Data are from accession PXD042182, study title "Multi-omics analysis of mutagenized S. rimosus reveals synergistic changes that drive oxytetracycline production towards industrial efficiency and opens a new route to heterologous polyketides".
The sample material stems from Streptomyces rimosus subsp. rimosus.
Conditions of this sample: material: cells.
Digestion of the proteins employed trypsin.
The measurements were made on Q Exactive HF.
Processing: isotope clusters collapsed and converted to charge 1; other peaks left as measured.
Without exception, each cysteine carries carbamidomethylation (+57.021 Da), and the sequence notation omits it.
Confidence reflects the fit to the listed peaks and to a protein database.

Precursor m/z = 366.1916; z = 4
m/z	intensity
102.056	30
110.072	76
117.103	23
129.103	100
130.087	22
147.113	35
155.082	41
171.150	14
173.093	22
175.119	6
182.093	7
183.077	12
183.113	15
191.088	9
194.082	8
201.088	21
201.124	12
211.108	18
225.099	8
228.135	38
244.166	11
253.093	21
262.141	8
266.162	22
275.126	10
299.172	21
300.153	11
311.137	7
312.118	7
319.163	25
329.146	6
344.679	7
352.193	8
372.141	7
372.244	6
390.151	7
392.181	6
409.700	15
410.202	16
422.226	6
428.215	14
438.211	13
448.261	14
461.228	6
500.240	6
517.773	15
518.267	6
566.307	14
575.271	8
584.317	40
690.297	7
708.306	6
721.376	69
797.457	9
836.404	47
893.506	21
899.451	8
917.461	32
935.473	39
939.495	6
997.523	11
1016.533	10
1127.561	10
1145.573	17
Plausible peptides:
- VQAEVVDHHKGDK (99%)
Mods: none
Molecular formula: C62H100N20O21
Precursor mass error: +0.1 ppm
Protein: Large ribosomal subunit protein bL21 (rplU, A0ABY3Z751)
Observed mass: 1460.737 Da
Order taken from the database: V1-Q2, H9-K10
Assigned peaks:
| m/z | ion |
|---|---|
| 102.056 | imm(E) |
| 110.072 | imm(H) |
| 129.103 | y1-18 |
| 130.087 | y1-17 |
| 147.113 | y1 |
| 173.093 | internal-AE-28 |
| 183.077 | internal-AE-18 |
| 201.088 | internal-AE |
| 211.108 | b2-17 |
| 225.099 | internal-DH-28 |
| 228.135 | b2 |
| 253.093 | internal-DH |
| 262.141 | y2 |
| 266.162 | internal-HK |
| 275.126 | internal-HH |
| 299.172 | b3 |
| 311.137 | internal-QAE-18 |
| 319.163 | y3 |
| 329.146 | internal-QAE |
| 390.151 | internal-DHH |
| 409.700 | y7-18^2 |
| 410.202 | b4-18 |
| 428.215 | b4 |
| 438.211 | internal-HKGD |
| 517.773 | y9^2 |
| 566.307 | y5-18 |
| 584.317 | y5 |
| 721.376 | y6 |
| 836.404 | y7 |
| 917.461 | y8-18 |
| 935.473 | y8 |
| 1016.533 | y9-18 |
| 1145.573 | y10-18 |